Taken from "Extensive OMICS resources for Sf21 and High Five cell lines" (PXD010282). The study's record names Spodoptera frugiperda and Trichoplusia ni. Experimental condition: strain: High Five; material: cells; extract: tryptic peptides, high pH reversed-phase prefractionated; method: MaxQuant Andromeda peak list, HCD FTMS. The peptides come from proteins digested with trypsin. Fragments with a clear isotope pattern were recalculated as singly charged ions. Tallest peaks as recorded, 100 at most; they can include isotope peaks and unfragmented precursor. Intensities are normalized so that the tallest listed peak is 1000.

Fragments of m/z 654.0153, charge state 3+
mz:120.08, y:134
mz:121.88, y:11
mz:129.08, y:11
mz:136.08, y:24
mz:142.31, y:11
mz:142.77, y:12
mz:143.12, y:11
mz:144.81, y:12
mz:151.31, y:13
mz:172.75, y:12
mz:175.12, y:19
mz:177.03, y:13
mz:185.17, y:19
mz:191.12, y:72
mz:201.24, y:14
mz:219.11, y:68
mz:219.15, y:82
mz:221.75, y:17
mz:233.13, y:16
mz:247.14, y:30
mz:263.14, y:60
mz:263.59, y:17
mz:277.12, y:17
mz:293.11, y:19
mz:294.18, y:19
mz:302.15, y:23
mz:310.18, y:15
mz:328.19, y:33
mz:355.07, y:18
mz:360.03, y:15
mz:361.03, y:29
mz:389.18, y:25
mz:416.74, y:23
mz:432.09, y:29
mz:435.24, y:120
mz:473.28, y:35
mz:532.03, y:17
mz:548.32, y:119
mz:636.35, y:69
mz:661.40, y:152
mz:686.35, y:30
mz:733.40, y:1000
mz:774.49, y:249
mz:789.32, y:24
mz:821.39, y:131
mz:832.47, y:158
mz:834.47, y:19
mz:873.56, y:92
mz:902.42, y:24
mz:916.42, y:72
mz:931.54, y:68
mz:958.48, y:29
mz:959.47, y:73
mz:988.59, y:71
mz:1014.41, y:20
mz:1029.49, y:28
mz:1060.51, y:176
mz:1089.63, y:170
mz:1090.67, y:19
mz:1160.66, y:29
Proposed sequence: VDLVNC(cam)ASGLVVPYQLGR - good, 90%
Formula: C86H142N24O26S
Precursor error: -0.4 ppm
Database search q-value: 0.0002
Observed mass: 1959.024 Da
Order not shown by the fragments: V1-L3, V4-G9, Q15-G17
Fragment matches: y1 (175.12) | y4 (473.28) | y5 (636.35) | y6 (733.40) | y7 (832.47) | y7++ (416.74) | y8 (931.54) | b3 (328.19) | b9 (916.42) | b3-H2O (310.18) | internal PYQ (389.18) | imm Y (136.08)